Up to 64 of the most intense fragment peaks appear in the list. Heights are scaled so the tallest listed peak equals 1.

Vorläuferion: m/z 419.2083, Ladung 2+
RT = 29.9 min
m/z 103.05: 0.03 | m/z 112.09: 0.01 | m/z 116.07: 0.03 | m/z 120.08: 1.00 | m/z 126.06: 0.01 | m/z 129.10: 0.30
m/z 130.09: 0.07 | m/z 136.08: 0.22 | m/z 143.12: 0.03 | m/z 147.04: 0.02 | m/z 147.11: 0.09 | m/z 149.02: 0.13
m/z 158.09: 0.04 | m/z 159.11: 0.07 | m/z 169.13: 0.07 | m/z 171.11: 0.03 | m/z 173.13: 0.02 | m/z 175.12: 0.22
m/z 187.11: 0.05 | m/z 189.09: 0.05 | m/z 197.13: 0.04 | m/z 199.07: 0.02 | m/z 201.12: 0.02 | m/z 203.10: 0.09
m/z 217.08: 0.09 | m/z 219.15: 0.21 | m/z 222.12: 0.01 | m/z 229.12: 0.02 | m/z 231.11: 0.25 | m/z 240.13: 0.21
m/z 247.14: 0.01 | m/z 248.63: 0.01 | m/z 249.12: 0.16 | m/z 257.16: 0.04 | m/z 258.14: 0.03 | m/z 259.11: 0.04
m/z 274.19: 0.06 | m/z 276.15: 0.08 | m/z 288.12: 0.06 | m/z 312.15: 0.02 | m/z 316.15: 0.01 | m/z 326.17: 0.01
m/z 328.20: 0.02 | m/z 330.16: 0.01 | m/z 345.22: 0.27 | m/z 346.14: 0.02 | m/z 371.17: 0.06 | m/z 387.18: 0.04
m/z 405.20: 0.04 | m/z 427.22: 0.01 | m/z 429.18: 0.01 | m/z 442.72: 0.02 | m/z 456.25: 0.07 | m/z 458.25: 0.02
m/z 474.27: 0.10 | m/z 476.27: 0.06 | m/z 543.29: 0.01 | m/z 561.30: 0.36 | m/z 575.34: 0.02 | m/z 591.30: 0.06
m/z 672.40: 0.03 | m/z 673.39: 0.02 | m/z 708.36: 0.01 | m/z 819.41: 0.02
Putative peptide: EFSEAVR, 0.99
Mods: none
Cleavages seen: 6 of 6
Observed mass: 836.402 Da
Stretches of unproven order: none
Ions assigned: 175.12: y1, 274.19: y2, 345.22: y3, 474.27: y4, 561.30: y5, 708.36: y6, 158.09: y1-NH3, 257.16: y2-NH3, 328.20: y3-NH3, 456.25: y4-H2O, 543.29: y5-H2O, 259.11: b2-H2O, 346.14: b3-H2O, 249.12: a2, 143.12: internal-AV-CO, 171.11: internal-AV, 189.09: internal-SE-CO, 199.07: internal-SE-H2O, 217.08: internal-SE, 288.12: internal-SEA, 387.18: internal-SEAV, 112.09: R-NH3 immonium, 120.08: F immonium

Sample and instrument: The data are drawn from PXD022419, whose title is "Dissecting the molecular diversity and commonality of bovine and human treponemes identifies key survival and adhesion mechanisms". The sample: material: cell pellet. Protein cleavage by trypsin. These spectra were measured on Q Exactive.